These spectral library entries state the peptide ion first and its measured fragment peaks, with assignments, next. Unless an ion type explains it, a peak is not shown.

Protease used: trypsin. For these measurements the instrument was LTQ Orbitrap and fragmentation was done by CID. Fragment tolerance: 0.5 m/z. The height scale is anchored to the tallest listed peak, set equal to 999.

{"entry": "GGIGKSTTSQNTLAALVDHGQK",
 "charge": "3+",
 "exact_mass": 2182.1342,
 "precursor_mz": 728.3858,
 "mz_array": [413.26,469.25,470.17,584.35,683.38,694.66,702.39,796.47,797.42,842.64,867.45,868.52,886.19,917.49,920.53,926.52,938.49,939.48,950.18,978.73,1018.93,1051.51,1052.57],
 "intensity_array": [101,314,126,353,555,104,147,427,152,228,632,275,999,164,120,90,734,277,98,176,245,224,108],
 "ion": ["b5","y4","y4 13C","y5","y6","b15^2+","b8","y7","y7 13C","y16^2+","y8","y8 13C","y17^2+","b10","y9-H2O","b19^2+","y9","y9 13C","y18^2+","y19^2+","b21^2+","y10","y10 13C"]}
How sure: high, 99%

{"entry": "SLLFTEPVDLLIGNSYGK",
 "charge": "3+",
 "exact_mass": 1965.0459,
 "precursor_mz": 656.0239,
 "mz_array": [201.13,204.18,314.14,367.29,369.79,454.22,461.18,549.39,558.47,562.32,568.26,569.35,608.30,614.97,625.30,626.30,638.57,671.36,673.37,691.22,692.39,699.81,721.33,738.35,739.38,753.58,800.36,818.24,827.18,851.39,873.20,874.78,883.74,1002.34,1115.49,1116.53,1228.56,1229.52],
 "intensity_array": [24,26,52,50,65,41,41,22,105,34,169,31,78,423,999,236,95,123,24,127,21,81,39,447,126,123,56,89,301,49,171,161,463,48,197,101,139,88],
 "ion": ["b2","y2","b3","y3","y7^2+","y4","b4","b10-H2O^2+","b10^2+","b5","y5","y5 13C","y6-NH3","b11^2+","y6","y6 13C","y12^2+","b12^2+","b6-H2O","b6","b6 13C","b13^2+","y7-NH3","y7","y7 13C","y14^2+","b15^2+","y15-H2O^2+ or y15-NH3^2+","y15^2+","y8","b16-H2O^2+","y16-H2O^2+ or y16-NH3^2+","y16^2+","b9","b10","b10 13C","b11","b11 13C"]}
How sure: high, 99%